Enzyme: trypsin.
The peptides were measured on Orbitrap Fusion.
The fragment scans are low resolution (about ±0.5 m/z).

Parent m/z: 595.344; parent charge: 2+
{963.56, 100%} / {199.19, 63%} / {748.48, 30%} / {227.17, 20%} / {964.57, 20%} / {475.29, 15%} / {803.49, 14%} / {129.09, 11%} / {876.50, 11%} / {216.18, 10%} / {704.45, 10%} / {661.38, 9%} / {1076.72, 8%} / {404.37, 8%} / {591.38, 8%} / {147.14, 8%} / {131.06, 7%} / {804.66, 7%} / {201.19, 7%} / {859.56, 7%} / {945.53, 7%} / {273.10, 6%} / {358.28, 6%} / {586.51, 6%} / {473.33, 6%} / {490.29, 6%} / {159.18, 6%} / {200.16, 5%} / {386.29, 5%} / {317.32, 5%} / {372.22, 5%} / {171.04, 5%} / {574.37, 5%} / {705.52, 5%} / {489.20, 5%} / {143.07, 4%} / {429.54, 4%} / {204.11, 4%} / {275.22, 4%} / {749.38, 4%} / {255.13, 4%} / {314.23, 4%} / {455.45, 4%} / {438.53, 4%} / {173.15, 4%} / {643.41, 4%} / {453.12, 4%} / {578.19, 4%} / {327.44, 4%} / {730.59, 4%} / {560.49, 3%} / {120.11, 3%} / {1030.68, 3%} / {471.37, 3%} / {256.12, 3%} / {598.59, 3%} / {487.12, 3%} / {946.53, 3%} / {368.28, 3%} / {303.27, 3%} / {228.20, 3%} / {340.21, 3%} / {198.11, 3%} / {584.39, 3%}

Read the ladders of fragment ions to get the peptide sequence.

Converting the precursor at m/z 595.344 (2+) to neutral mass gives 1188.673 Da.

y-ion series, C-terminus onward, starting at 19.018 (water plus a proton):
y1 147.14: +128.12 = K/Q
y3 317.32: +170.18 = a gap (could be A + V, or G + L/I, in either order)
y4 404.37: +87.05 = S
y5 475.29: +70.92 = A
y6 574.37: +99.08 = V
y7 661.38: +87.01 = S
y8 748.48: +87.10 = S
y9 876.50: +128.02 = K/Q
y10 963.56: +87.06 = S
y11 1076.72: +113.16 = L/I
Remainder from the last y ion to MH+: 112.96 = L/I

b ions in order from the N-terminus, measured from a proton (1.007):
b2 227.17: +226.16 = a gap (could be E + P, or L/I + L/I, in either order)
b3 314.23: +87.06 = S

Together the steps give LLS(K/Q)SSVAS[170.18](K/Q), with each open stretch written as its mass. Leu and Ile weigh the same, so both are written L.

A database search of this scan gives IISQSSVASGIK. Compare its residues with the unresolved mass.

GI accounts for the 170.18 gap (calc. 170.106).
Total: 1188.671 Da calculated, 1188.673 Da from the precursor.

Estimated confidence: 99%
Annotation:
- y1-H2O, 129.09
- y1, 147.14
- a2, 199.19
- b2, 227.17
- b3, 314.23
- y3, 317.32
- y4-H2O, 386.29
- y4, 404.37
- y5, 475.29
- y6, 574.37
- y7-H2O, 643.41
- y7, 661.38
- y8, 748.48
- y8 iso1, 749.38
- y9-NH3, 859.56
- y9, 876.50
- y10-H2O, 945.53
- y10, 963.56
- y10 iso1, 964.57
- y11, 1076.72